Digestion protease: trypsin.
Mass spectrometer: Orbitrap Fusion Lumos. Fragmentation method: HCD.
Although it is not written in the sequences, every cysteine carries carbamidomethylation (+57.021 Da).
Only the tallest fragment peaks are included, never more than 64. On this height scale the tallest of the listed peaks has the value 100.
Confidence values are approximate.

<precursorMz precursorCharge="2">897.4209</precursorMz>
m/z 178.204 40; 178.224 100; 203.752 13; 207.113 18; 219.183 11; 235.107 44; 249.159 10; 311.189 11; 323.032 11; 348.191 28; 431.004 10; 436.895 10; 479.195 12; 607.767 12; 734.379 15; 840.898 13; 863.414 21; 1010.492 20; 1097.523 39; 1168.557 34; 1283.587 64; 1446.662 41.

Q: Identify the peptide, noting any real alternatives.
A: YALYDASFETK(+114.04)ESR
Conf.: confident

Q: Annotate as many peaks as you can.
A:
y10	1283.59
b2	235.11
y11	1446.66
y8	1097.52
y9	1168.56
b3	348.19
y6	863.41
y7	1010.49
a2	207.11
y5	734.38

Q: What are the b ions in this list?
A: b2 and b3.